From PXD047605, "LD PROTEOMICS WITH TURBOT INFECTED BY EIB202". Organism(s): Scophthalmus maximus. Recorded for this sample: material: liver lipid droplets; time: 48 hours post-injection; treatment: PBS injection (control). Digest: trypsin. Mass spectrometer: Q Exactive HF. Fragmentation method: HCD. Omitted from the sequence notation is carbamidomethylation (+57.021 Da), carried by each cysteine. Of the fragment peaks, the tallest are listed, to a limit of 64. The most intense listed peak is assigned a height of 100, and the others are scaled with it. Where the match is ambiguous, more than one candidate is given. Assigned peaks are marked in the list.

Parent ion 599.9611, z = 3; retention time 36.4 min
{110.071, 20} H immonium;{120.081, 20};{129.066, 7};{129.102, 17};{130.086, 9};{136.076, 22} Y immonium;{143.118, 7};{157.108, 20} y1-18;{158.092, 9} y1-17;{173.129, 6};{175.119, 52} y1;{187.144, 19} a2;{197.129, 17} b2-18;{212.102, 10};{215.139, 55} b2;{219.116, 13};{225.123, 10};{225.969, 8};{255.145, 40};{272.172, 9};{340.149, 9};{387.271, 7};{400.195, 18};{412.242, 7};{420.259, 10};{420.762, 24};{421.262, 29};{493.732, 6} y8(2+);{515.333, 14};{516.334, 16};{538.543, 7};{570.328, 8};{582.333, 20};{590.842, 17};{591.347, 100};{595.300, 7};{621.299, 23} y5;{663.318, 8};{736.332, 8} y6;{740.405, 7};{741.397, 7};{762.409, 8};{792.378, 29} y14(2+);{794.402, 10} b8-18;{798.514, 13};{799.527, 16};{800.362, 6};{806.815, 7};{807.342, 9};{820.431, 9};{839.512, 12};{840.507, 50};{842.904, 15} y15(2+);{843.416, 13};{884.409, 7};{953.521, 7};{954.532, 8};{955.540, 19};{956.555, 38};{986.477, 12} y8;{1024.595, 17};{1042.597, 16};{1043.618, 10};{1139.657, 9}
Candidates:
1. LTGDTNPLHLDPDYAR (90%)
Elemental formula: C78H120N22O27; Theoretical neutral mass: 1796.8693 Da; Share of listed intensity explained: 30%; Backbone bonds with an ion: 6 of 15; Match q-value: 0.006; Source protein: Hydroxyacyl-thioester dehydratase type 2 (LOC118309477, A0A6A4SXL7); Position in protein: 52-67; Taxon: Scophthalmus maximus; Stretches of unproven order: G3-L8, H9-L10, P12-A15